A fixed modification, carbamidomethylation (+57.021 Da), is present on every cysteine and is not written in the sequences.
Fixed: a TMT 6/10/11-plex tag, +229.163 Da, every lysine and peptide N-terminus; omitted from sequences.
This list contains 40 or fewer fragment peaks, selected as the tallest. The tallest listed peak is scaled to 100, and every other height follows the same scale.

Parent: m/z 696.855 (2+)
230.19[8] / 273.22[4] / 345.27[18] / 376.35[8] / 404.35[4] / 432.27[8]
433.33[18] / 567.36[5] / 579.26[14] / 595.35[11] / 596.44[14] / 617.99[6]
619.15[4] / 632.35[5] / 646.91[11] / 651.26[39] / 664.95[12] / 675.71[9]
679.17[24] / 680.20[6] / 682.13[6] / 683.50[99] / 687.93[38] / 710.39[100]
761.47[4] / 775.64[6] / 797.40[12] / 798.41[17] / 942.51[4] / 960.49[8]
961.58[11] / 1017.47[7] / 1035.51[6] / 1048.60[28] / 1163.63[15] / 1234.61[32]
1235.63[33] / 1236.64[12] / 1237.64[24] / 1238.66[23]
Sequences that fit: {"DSYDSYGK": "near certain"}
Chemical formula: C56[13C]8H95N11[15N]2O21; Theoretical neutral mass: 1391.6975 Da; Precursor neutral mass: 1391.695 Da
Peak annotations: [(345.27, "b1"), (376.35, "y1"), (404.35, "a2"), (432.27, "b2"), (433.33, "y2"), (567.36, "a3"), (595.35, "b3"), (596.44, "y3"), (683.50, "y4"), (687.93, "parent-H2O^2"), (710.39, "b4"), (797.40, "b5"), (798.41, "y5"), (942.51, "b6-H2O"), (960.49, "b6"), (961.58, "y6"), (1017.47, "b7"), (1048.60, "y7")]

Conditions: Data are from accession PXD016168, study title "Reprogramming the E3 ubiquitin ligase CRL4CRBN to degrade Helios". The sample material stems from Homo sapiens. Experimental condition: run type: fraction series; strain: Jurkat; material: cells; health: T-cell acute lymphoblastic leukemia cell line; time: 4 hours; tmt channels: vehicle (DMSO) x3, ALV1 1 µM, ALV2 1 µM; fraction: 22. Proteins were digested with trypsin. Instrument = Orbitrap Fusion Lumos; fragmentation = CID. Fragment tolerance: 0.5 m/z.